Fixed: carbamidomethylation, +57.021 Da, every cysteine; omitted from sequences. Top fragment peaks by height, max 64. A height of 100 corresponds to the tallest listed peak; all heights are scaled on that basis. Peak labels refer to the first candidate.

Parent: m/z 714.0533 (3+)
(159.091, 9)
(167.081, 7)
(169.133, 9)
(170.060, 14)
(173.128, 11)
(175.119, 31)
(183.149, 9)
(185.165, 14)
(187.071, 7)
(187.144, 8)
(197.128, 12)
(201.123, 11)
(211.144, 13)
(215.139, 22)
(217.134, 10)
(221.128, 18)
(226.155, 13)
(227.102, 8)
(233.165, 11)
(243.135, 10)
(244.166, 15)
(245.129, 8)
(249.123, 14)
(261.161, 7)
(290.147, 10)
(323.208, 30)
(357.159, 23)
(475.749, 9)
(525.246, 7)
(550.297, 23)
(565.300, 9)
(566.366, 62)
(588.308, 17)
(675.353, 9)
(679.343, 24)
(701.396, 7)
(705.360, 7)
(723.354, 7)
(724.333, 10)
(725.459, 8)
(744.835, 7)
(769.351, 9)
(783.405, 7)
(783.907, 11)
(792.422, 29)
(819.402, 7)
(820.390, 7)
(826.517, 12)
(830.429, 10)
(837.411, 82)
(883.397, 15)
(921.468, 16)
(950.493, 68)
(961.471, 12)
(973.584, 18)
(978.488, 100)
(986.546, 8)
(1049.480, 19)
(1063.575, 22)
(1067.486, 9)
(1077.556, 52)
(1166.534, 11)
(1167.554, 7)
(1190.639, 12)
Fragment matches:
y1+ +R 175.119
y2+ +D 290.147
y4+ +FL 550.297
y5+ +E 679.343
y6+ +L 792.422
y7+ +E 921.468
y8+ +G 978.488
y9+ +V 1077.556
y10+ +L 1190.639
b2+ +IP 211.144
b6+ 565.300
b9+ +ASN 837.411
b10+ +I 950.493
b11+ +L 1063.575
y8-NH3+ 961.471
b8-H2O+ 705.360
b9-H2O+ 819.402
b9-NH3+ 820.390
a2+ 183.149
internal GE 187.071
internal EL-CO 215.139
internal FL-CO 233.165
internal EL 243.135
internal FL 261.161
First choice: IPPGAEASNILVGELEFLDR
Estimated probability: 99%
Could also be: none in contention
PTMs: none
Elemental formula: C96H154N24O31
Calculated mass: 2139.1212 Da
Error: +7.9 ppm
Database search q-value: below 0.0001
Protein: Anion exchange protein (SLC4A10, A0A6J2CR17)
Residues: 336-355
Measured neutral mass: 2139.138 Da

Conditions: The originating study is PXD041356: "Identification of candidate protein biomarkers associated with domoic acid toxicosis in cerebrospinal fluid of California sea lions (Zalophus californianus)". Sample: Zalophus californianus. Protein digestion was performed with trypsin. Spectra were acquired on Orbitrap Fusion Lumos.